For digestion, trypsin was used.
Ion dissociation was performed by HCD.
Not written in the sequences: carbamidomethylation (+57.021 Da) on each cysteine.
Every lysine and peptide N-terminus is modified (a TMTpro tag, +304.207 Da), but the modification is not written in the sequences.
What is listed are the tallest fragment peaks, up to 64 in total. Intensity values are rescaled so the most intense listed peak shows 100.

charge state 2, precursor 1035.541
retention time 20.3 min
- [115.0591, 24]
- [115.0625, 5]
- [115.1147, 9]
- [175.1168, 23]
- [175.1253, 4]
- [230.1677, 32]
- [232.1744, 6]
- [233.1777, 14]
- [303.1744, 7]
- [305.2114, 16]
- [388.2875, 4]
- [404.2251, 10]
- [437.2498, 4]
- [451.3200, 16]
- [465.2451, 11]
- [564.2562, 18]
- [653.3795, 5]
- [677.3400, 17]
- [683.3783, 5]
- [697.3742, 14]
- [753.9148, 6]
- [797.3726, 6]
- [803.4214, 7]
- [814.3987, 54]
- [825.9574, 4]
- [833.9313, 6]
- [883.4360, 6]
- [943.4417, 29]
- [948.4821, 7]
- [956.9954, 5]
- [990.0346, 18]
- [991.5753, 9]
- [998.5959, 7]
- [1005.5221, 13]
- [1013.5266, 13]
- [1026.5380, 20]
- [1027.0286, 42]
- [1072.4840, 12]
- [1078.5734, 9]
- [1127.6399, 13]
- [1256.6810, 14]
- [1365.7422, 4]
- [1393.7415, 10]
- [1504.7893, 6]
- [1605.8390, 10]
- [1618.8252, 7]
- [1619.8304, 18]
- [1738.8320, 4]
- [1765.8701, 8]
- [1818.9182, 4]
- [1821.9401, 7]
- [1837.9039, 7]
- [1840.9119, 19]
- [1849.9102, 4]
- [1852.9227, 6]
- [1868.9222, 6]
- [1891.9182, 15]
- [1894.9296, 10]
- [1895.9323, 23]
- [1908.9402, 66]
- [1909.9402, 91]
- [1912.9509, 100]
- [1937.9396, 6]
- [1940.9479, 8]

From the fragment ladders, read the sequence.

The uncharged mass of the precursor at m/z 1035.541 (2+) is 2069.067 Da.

For the y series, read from the C-terminus and start from water plus a proton (19.018):
y1 175.1168: +156.0990 = R
y2 303.1744: +128.0576 = Q
y3 404.2251: +101.0507 = T
y4 564.2562: +160.0311 = C(+57.02)
y5 677.3400: +113.0838 = L/I
y6 814.3987: +137.0587 = H
y7 943.4417: +129.0430 = E
y8 1072.4840: +129.0423 = E
y9 1504.7893: +432.3053 = K(+304.21)
y10 1605.8390: +101.0497 = T
MH+ exceeds the last y ion by 464.24, corresponding to C(+57.02) with the terminal +304.21

The b series goes from the N-terminus, and its starting value is a proton (1.007):
b1 465.2451: +464.2378 = C(+57.02) with the terminal +304.21
b3 998.5959: +533.3508 = a gap (could be K(+304.21) + T, in either order)
b4 1127.6399: +129.0440 = E
b5 1256.6810: +129.0411 = E
b6 1393.7415: +137.0605 = H

Matched peptide: CTKEEHLCTQR. Calculated mass: 2069.064 Da. The mass differences alone cannot distinguish L from I.

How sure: confident, 99%
Assigned peaks:
* 814.3987 = y6
* 1027.0286 = p-NH3²⁺
* 943.4417 = y7
* 175.1168 = y1
* 1026.5380 = p-H2O²⁺
* 564.2562 = y4
* 677.3400 = y5
* 1256.6810 = b5
* 697.3742 = b6²⁺
* 1127.6399 = b4
* 1072.4840 = y8
* 465.2451 = b1
* 1393.7415 = b6
* 1605.8390 = y10
* 404.2251 = y3
* 998.5959 = b3
* 303.1744 = y2
* 803.4214 = y10²⁺
* 948.4821 = b10²⁺
* 753.9148 = b7²⁺
* 1504.7893 = y9
* 833.9313 = b8²⁺
* 797.3726 = y6-NH3
* 437.2498 = a1
* 1365.7422 = a6